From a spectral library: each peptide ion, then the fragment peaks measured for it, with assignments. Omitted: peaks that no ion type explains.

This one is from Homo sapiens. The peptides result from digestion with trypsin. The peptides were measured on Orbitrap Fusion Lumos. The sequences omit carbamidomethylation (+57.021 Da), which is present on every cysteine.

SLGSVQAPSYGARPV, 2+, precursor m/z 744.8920
#1 169.096: 5 [internal-AP]
#2 173.128: 24 [a(2)+]
#3 201.123: 22 [b(2)+]
#4 228.133: 6 [internal-VQ]
#5 240.135: 7 [b(3)-H2O+]
#6 258.145: 11 [b(3)+]
#7 327.166: 16 [b(4)-H2O+]
#8 345.178: 5 [b(4)+]
#9 426.233: 10 [b(5)-H2O+]
#10 625.329: 6 [b(7)-H2O+]
#11 662.360: 6 [y(6)+]
#12 749.393: 8 [y(7)+]
#13 846.445: 100 [y(8)+]
#14 917.478: 49 [y(9)+]
#15 1028.520: 11 [y(10)-NH3+]
#16 1045.539: 49 [y(10)+]
#17 1144.599: 11 [y(11)+]
#18 1288.649: 8 [y(13)+]
Confidence: secure

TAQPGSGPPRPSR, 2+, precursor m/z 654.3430
#1 145.096: 18 [a(2)+]
#2 173.091: 17 [b(2)+]
#3 175.118: 26 [y(1)+]
#4 301.151: 14 [b(3)+]
#5 342.179: 7 [y(3)-NH3+]
#6 359.202: 30 [y(3)+]
#7 495.759: 28 [y(10)-NH3++]
#8 504.272: 100 [y(10)++]
#9 559.295: 11 [y(11)-H2O++]
#10 559.785: 17 [y(11)-NH3++]
#11 568.299: 12 [y(11)++]
#12 603.819: 17 [y(12)++]
#13 645.332: 19 [precursor-H2O++]
#14 645.836: 40 [precursor-NH3++]
#15 692.382: 9 [y(6)-NH3+]
#16 709.411: 12 [y(6)+]
#17 749.402: 12 [y(7)-NH3+]
#18 893.448: 10 [y(9)-NH3+]
#19 910.474: 10 [y(9)+]
#20 949.490: 14 [b(10)+]
#21 990.512: 79 [y(10)-NH3+]
#22 1007.537: 76 [y(10)+]
#23 1133.559: 9 [b(12)+]
Confidence: secure